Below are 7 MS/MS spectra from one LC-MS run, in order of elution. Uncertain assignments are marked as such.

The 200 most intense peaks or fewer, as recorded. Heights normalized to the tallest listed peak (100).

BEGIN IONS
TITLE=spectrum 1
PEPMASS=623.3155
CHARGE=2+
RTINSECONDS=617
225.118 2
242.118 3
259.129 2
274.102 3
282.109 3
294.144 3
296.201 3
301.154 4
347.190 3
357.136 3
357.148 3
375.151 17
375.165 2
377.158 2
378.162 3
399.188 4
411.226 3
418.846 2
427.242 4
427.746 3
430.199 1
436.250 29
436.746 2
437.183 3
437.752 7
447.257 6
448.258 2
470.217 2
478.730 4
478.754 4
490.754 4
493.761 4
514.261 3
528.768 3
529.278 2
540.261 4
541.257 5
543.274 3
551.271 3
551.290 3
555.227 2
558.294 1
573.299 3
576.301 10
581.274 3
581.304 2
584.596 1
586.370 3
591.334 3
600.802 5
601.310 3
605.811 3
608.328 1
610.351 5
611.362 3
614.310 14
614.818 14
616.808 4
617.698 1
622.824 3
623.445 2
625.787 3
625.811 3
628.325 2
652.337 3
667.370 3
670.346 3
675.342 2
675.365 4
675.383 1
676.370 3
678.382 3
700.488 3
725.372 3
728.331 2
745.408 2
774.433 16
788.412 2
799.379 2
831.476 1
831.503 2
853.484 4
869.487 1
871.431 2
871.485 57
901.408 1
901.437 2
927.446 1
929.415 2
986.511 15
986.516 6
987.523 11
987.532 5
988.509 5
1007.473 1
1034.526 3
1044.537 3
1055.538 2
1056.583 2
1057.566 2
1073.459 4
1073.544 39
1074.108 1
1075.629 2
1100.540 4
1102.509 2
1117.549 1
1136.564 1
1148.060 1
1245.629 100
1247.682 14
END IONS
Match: TASDPVVEK[Carbamidomethyl]DK, low; or TASDPVVEKDK[Carbamidomethyl], very low
Localization is not certain.
Ions assigned (top candidate):
447.26	y3
576.30	y4
675.37	y5
774.43	y6
871.49	y7
436.25	y7^2
986.52	y8
493.76	y8^2
1073.54	y9
375.15	b4
670.35	b7
799.38	b8
558.29	y4-H2O
853.48	y7-H2O
427.24	y7-H2O^2
1055.54	y9-H2O
528.77	y9-NH3^2
242.12	b3-H2O
357.14	b4-H2O
652.34	b7-H2O
541.26	b10-H2O^2
614.31	parent-H2O^2
1245.63	parent
274.10	internal ASD
399.19	internal SDPV
411.23	internal DPVV
610.35	internal PVVEK[Carbamidomethyl]
427.75	y7-H2O^2 13C
448.26	y3 13C
676.37	y5 13C

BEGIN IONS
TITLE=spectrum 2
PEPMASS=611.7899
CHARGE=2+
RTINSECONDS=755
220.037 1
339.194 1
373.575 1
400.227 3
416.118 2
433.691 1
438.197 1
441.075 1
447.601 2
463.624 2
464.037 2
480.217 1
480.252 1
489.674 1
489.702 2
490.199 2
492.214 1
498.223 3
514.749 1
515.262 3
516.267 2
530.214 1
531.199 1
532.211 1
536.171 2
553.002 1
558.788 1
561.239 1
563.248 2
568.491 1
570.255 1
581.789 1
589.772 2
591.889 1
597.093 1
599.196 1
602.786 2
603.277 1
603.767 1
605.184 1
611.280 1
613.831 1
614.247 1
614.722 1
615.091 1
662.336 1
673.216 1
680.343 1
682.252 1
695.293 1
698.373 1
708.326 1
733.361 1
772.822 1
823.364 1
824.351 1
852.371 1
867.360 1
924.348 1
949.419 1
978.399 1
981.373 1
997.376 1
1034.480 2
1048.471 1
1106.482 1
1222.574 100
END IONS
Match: VKEAIEDPQR with a calcium ion in place of two protons (+37.947 Da) (unlocalised), very low; or VKEALEDPQR and a calcium ion in place of two protons (+37.947 Da), position not fixed by the fragments, very low
I/L variants: identical fragment masses.
Ions assigned (top candidate):
400.23	y3
515.26	y4
682.25	y5
433.69	y7^2
708.33	b6
823.36	b7
1048.47	b9
498.22	y4-NH3
978.40	y8-NH3
489.70	y8-NH3^2
1106.48	y9-NH3
602.79	parent-H2O^2
603.28	parent-NH3^2
1222.57	parent
490.20	y8-NH3^2 13C

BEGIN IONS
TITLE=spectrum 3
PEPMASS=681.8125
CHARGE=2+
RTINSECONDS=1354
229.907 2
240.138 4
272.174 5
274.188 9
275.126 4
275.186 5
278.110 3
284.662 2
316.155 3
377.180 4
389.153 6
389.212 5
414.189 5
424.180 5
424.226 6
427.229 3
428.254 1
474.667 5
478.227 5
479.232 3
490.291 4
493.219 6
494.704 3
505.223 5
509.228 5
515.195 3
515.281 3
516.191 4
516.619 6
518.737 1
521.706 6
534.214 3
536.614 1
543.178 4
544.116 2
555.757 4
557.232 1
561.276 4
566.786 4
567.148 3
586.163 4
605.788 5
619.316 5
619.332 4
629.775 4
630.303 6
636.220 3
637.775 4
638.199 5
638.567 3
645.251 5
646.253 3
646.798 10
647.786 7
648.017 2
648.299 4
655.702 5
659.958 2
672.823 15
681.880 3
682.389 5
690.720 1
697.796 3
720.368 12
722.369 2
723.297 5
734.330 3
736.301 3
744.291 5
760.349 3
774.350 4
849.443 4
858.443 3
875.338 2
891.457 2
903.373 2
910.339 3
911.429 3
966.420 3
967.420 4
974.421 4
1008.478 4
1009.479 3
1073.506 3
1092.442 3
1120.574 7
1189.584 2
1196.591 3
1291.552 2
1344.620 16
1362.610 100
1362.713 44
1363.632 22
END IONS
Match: APADC[Carbamidomethyl]QTMVDVR, medium
Ions assigned:
274.19	y2
389.21	y3
619.32	y5
720.37	y6
1008.48	y8
1291.55	y11
240.14	b3
515.20	b5
744.29	b7
875.34	b8
974.42	b9
637.78	y11-NH3^2
1362.61	parent
1009.48	y8 13C

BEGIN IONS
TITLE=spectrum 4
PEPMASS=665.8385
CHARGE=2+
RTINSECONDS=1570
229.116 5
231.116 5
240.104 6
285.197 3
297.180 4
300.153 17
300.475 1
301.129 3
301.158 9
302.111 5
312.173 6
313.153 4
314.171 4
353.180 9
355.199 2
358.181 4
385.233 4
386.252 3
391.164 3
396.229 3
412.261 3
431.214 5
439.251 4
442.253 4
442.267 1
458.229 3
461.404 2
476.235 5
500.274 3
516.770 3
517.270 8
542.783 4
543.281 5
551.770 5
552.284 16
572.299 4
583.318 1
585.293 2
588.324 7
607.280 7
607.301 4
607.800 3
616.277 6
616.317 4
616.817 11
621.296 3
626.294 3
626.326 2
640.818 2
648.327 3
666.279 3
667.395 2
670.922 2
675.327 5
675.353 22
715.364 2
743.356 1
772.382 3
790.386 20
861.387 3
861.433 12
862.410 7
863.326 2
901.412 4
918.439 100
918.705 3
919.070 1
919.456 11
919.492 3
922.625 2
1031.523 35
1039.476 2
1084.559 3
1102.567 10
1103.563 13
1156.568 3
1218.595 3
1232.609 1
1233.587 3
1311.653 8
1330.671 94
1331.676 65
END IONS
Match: VEALGADSLYHR, high
Bonds covered: 10 of 11
Ions assigned:
312.17	y2
588.32	y4
675.35	y5
790.39	y6
861.43	y7
431.21	y7^2
918.44	y8
1031.52	y9
1102.57	y10
616.32	y11^2
229.12	b2
300.15	b3
743.36	b8
1156.57	b11
772.38	y6-H2O
901.41	y8-NH3
1084.56	y10-H2O
542.78	y10-H2O^2
543.28	y10-NH3^2
607.30	y11-H2O^2
715.36	a8
1330.67	parent
301.13	internal YH
314.17	internal EAL
607.80	y11-H2O^2 13C
1103.56	y10 13C
1331.68	parent 13C

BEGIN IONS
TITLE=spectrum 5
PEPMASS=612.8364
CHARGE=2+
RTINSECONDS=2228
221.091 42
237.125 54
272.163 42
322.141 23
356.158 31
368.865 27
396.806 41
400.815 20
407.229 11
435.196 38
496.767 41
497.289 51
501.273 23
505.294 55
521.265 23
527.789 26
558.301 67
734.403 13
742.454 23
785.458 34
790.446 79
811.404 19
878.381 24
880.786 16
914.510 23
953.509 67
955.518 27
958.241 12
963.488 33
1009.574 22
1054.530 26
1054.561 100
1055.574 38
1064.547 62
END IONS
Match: AVTYGVIW[Trp->Kynurenin]SPK, very low
Ions assigned:
521.27	y4
790.45	y7
953.51	y8
1054.56	y9
527.79	y9^2
272.16	b3
963.49	b9-H2O
322.14	internal TYG

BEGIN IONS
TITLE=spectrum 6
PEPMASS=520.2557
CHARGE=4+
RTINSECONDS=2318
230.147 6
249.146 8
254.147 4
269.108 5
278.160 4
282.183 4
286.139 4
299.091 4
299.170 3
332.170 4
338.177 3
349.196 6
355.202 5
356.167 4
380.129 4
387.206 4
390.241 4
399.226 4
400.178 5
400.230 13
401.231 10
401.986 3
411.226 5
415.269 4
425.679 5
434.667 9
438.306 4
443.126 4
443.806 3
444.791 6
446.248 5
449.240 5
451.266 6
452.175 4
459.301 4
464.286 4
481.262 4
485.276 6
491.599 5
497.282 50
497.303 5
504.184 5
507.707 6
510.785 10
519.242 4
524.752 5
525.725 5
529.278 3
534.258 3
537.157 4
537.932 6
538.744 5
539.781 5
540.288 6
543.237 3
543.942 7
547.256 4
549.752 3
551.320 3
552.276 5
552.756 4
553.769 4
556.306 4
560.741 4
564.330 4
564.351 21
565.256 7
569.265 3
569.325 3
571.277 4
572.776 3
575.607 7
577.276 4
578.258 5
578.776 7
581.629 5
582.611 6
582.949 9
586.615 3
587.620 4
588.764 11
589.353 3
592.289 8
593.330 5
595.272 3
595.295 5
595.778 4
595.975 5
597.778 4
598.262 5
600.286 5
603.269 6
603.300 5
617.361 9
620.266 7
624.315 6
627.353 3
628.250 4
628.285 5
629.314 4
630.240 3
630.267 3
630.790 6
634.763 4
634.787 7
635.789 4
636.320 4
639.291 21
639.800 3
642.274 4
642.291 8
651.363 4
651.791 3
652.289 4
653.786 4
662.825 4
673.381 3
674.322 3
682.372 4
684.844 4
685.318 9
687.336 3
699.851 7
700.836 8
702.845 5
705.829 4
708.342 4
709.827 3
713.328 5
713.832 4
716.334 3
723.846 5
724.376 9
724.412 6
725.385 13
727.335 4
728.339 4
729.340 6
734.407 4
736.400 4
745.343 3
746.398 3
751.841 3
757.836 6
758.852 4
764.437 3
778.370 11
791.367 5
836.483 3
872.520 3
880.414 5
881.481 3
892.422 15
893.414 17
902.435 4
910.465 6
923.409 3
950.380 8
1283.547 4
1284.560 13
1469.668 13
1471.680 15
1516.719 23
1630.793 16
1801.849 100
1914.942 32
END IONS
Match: not identified

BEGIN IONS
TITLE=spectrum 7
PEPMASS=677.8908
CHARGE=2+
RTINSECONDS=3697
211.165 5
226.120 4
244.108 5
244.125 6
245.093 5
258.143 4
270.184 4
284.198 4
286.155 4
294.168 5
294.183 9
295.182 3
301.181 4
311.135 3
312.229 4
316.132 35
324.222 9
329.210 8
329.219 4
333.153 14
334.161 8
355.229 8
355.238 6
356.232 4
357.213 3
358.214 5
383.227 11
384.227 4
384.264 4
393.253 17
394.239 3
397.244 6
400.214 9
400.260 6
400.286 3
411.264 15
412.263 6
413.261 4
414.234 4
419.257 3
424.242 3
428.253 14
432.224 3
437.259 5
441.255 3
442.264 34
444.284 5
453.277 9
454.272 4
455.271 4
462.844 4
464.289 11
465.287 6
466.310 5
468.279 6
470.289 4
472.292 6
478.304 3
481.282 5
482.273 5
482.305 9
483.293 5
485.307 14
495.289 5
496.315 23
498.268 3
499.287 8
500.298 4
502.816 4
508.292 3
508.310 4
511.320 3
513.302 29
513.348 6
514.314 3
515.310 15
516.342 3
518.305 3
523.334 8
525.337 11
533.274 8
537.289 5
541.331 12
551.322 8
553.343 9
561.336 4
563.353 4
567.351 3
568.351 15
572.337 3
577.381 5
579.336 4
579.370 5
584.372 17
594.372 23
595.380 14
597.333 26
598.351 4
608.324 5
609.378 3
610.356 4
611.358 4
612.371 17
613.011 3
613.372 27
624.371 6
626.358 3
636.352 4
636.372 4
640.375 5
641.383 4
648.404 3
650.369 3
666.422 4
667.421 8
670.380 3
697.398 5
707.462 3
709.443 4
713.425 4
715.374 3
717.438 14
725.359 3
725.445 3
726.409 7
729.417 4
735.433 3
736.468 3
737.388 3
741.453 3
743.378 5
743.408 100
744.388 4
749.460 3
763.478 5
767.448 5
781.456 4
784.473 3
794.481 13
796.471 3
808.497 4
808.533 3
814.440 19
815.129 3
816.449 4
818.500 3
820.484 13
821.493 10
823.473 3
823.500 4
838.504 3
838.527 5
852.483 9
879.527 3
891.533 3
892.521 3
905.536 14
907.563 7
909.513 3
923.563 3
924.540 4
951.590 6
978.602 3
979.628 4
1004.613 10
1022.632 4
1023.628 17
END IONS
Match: VSGLALAPLTVWGA, medium
Ions assigned:
333.15	y3
432.22	y4
533.27	y5
743.41	y7
814.44	y8
244.13	b3
357.21	b4
428.25	b5
541.33	b6
612.37	b7
923.56	b10
1022.63	b11
909.51	y9-H2O
226.12	b3-H2O
523.33	b6-H2O
594.37	b7-H2O
905.54	b10-H2O
1004.61	b11-H2O
329.22	a4
584.37	a7
258.14	internal SGL
383.23	internal APLT
384.23	internal APLT 13C
595.38	b7-H2O 13C

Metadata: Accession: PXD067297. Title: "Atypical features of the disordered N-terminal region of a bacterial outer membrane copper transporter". The sample derives from Caulobacter vibrioides NA1000. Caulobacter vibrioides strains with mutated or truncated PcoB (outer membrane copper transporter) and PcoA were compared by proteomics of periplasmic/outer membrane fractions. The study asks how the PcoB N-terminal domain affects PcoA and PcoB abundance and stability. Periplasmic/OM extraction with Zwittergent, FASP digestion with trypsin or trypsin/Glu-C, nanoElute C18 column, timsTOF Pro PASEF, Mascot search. Recorded for this sample: strain: NA1000; medium: PYE. Proteins were proteolysed with trypsin. Spectra were acquired on timsTOF Pro.